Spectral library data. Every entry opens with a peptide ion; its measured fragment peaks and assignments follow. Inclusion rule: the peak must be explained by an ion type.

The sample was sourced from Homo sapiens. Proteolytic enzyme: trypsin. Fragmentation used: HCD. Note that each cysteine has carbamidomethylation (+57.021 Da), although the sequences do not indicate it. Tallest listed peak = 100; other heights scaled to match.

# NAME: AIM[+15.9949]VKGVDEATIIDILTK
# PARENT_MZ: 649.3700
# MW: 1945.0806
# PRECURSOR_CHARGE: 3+
|m/z|height|assignment|
|:---|:---|:---|
|129.102|6|y1-H2O|
|147.112|5|y1|
|157.133|28|a2|
|185.128|14|b2|
|187.144|11|TI-CO internal|
|199.180|4|II-CO internal|
|215.139|8|TI internal|
|227.175|3|II internal|
|245.075|3|DE internal|
|248.160|9|y2|
|332.163|12|b3|
|342.202|4|IID internal|
|361.244|7|y3|
|408.265|6|y7²⁺|
|431.232|6|b4|
|443.249|3|TIID internal|
|458.789|4|y8²⁺|
|474.328|11|y4|
|480.245|14|b9²⁺|
|515.764|11|b10²⁺|
|557.281|20|b11-H2O²⁺|
|566.288|13|b11²⁺|
|589.354|32|y5|
|613.825|8|b12-H2O²⁺|
|643.362|37|precursor-H2O³⁺|
|643.697|53|precursor-NH3³⁺|
|702.438|100|y6|
|715.414|6|b7|
|758.437|3|y14²⁺|
|799.452|3|y15-NH3²⁺|
|807.972|5|y15²⁺|
|808.473|6|y15²⁺ M+1|
|815.521|38|y7|
|830.440|6|b8|
|872.477|9|y16-H2O²⁺|
|872.980|11|y16-NH3²⁺|
|881.487|21|y16²⁺|
|916.569|38|y8|
|959.481|12|b9|
|987.608|7|y9|
|1030.518|15|b10|
|1113.559|19|b11-H2O|
|1131.567|13|b11|
Reliability: 90%

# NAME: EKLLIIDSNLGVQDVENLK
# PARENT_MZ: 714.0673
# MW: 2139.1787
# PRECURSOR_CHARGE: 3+
|m/z|height|assignment|
|:---|:---|:---|
|101.071|12|imm. Q|
|102.055|25|a1|
|129.102|47|y1-H2O|
|130.087|9|y1-NH3|
|147.113|19|y1|
|199.181|13|LL-CO internal|
|201.123|8|ID-CO internal|
|202.082|10|SN internal|
|227.176|16|LL internal|
|228.134|12|NL internal|
|229.118|11|ID internal|
|240.134|17|b2-H2O|
|244.092|15|QD internal|
|258.145|12|b2|
|317.111|9|DSN internal|
|343.163|9|VQD internal|
|353.217|11|b3-H2O|
|371.229|19|b3|
|374.242|17|y3|
|414.216|26|y7-H2O²⁺|
|423.222|9|y7²⁺|
|430.191|12|IDSN internal|
|466.303|14|b4-H2O|
|484.314|13|b4|
|503.283|27|y4|
|579.386|18|b5-H2O|
|597.399|19|b5|
|602.347|45|y5|
|692.470|11|b6-H2O|
|717.377|65|y6|
|827.421|20|y7-H2O|
|828.412|46|y7-NH3|
|845.437|95|y7|
|944.509|27|y8|
|984.507|11|y9-NH3|
|1001.528|100|y9|
|1008.581|12|b9-H2O|
|1026.583|30|b9|
|1196.690|16|b11|
Reliability: 99%